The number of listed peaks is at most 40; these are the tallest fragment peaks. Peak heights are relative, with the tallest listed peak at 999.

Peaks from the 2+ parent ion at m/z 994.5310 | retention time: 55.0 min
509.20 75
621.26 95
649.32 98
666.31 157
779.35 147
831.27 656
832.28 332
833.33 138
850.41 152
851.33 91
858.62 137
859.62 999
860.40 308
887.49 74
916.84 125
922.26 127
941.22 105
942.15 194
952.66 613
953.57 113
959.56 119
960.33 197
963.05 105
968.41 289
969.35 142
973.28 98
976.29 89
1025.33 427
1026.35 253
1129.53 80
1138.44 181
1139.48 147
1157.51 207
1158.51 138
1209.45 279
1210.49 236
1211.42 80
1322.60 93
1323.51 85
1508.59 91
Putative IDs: {"(cam)-VNPLGGAIALGHPLGC(cam)TGAR": "35%"}
Marked peaks:
509.20 75 none
621.26 95 y6
649.32 98 b7-NH3
666.31 157 b7
779.35 147 b8
831.27 656 y8
832.28 332 y8 M+1
833.33 138 none
850.41 152 b9
851.33 91 b9 M+1
858.62 137 none
859.62 999 y18++
860.40 308 none
887.49 74 none
916.84 125 y19++
922.26 127 none
941.22 105 none
942.15 194 none
952.66 613 none
953.57 113 none
959.56 119 none
960.33 197 none
963.05 105 none
968.41 289 y9
969.35 142 y9 M+1
973.28 98 none
976.29 89 none
1025.33 427 y10
1026.35 253 y10 M+1
1129.53 80 a12
1138.44 181 y11
1139.48 147 none
1157.51 207 b12
1158.51 138 b12 M+1
1209.45 279 y12
1210.49 236 y12 M+1
1211.42 80 none
1322.60 93 y13
1323.51 85 y13 M+1
1508.59 91 none

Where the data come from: The sample: material: liver. Peptides were generated by digestion with trypsin. Fragmentation technique: CID. Fragment tolerance: 0.5 m/z.